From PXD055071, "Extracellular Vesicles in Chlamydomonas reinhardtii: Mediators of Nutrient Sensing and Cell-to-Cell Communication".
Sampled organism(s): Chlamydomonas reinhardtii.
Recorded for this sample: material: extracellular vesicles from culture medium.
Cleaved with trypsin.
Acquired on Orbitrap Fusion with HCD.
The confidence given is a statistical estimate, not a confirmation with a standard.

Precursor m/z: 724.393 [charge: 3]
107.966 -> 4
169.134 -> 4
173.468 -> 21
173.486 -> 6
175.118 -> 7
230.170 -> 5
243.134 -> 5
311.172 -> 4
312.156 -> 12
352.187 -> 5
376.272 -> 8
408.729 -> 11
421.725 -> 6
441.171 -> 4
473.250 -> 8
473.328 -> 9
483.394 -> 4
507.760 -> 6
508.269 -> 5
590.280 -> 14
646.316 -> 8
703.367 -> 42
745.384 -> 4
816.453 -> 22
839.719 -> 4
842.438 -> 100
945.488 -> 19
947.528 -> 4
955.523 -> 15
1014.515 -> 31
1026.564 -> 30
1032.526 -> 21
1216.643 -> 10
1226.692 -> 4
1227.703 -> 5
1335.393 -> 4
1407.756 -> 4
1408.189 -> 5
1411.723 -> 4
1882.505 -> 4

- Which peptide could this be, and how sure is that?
  (+229.16)-AC(+57.02)EILESIAIPVNLEDR
Reliability: 0.99

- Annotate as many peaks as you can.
  175.12,y1
230.17,cleaved tag
243.13,int. EI
311.17,int. PVN
421.73,y7 2+
590.28,b3
646.32,y5
703.37,b4
745.38,y6
816.45,b5
842.44,y7
945.49,b6
955.52,y8
1014.52,b7-H2O
1026.56,y9
1032.53,b7
1216.64,b9
1226.69,y11
1227.70,y11 isotope

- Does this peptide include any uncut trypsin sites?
  Count: 0.

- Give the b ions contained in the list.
  b3, b4, b5, b6, b7 and b9.

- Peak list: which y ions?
  y1, y5, y6, y7, y8, y9 and y11.

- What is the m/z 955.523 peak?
  m/z 955.523 is assigned as y8, that is, the last 8 residues (IPVNLEDR), charge 1+.